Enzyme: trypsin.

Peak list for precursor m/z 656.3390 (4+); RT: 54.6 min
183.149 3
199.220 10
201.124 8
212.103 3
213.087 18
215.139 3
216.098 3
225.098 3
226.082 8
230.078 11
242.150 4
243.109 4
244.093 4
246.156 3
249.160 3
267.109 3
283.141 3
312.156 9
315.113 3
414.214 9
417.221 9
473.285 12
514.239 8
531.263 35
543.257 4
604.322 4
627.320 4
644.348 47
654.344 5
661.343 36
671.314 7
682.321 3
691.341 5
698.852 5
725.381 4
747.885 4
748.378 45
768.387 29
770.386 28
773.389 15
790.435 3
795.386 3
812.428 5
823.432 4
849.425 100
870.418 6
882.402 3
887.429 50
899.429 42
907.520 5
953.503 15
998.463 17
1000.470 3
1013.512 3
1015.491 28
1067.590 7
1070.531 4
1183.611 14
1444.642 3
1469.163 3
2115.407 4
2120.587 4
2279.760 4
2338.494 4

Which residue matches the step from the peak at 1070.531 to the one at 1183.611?
They sit 113.080 apart, and that matches leucine or isoleucine (L/I) (residue mass 113.084).

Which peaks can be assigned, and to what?
y3 417.22
y4 531.26
y5 644.35
y6 773.39
y7 887.43
y8 1015.49
b3 414.21
b4 543.26
b5 671.31
b6 770.39
b9 1070.53
b10 1183.61
b13^2 747.89
y4-NH3 514.24
y5-NH3 627.32
y8-NH3 998.46
y13-NH3^2 768.39
a2 249.16
PD internal 213.09
NE-CO internal 216.10
NE-H2O internal 226.08
IQ internal 242.15
QN internal 243.11
NE internal 244.09
HE internal 267.11
PDV internal 312.16

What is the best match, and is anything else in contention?
YLHEQVGKDLPDVIQNELNNQR
Posterior probability: 0.99

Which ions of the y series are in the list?
y3, y4, y5, y6, y7 and y8.